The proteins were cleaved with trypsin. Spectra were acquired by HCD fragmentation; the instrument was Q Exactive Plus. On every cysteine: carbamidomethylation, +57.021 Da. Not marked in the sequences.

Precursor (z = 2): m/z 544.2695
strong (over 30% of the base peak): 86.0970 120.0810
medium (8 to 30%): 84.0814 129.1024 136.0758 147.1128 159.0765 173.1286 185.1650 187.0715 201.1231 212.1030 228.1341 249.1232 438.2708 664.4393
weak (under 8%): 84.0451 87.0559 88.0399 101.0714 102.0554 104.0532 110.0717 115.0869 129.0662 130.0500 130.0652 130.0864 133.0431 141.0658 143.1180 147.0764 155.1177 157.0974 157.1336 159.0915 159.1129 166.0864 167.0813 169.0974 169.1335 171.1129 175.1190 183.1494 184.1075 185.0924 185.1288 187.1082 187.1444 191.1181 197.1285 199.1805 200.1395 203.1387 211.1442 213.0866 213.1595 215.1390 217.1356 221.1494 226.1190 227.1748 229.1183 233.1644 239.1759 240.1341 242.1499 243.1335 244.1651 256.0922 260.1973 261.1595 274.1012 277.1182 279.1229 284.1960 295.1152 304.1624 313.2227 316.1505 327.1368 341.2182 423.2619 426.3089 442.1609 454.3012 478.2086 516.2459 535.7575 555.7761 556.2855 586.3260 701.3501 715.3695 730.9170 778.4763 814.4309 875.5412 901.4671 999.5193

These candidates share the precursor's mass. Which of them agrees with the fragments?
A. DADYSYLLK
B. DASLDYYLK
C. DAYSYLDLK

Answer: B

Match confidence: very strong
Annotation:
84.08,Imm-K-NH3
86.10,Imm-L/I
88.04,a1
129.10,y1-H2O
130.09,y1-NH3
136.08,Imm-Y
147.11,y1
159.08,a2
187.07,b2
256.09,b3-H2O
260.20,y2
274.10,b3
316.15,int(SLD)
423.26,y3
442.16,int(DYY)
535.76,parent-NH3^2
586.33,y4
701.35,y5
814.43,y6
901.47,y7